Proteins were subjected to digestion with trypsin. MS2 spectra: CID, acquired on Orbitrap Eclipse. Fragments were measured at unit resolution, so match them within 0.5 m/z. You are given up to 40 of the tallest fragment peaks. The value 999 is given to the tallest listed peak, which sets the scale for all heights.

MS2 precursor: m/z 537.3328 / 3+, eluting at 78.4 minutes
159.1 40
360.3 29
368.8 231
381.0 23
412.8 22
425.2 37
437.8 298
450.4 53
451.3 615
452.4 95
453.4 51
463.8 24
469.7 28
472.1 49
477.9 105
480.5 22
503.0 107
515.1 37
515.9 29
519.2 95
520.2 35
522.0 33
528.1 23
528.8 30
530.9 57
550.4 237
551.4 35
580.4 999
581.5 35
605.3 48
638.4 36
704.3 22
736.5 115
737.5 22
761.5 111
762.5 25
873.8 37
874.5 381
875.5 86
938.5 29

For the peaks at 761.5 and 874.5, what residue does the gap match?
A residue mass of 113.1, that of leucine or isoleucine (L/I), matches the observed gap of 113.0.

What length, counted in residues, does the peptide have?
Residue count: 8.

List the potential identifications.
  [+304.2071]-VDEIIWVK[+304.2071], probability 99%

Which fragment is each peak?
{"imm(W)": 159.1, "y3++": 368.8, "y4++": 425.2, "b5++": 437.8, "y1": 451.3, "y1 M+1": 452.4, "b2": 519.2, "b2 M+1": 520.2, "b6++": 530.9, "y2": 550.4, "y2 M+1": 551.4, "b7++": 580.4, "y3": 736.5, "y3 M+1": 737.5, "b4": 761.5, "b4 M+1": 762.5, "b5": 874.5, "b5 M+1": 875.5}

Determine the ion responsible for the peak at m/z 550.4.
For m/z 550.4, the assignment is y2: the last 2 residues (VK), charge 1+.

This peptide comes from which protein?
N(6)-adenosine-methyltransferase catalytic subunit METTL3 (METTL3, Q86U44), residues 452 to 459.

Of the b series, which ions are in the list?
b2, b4, b5, b6 and b7.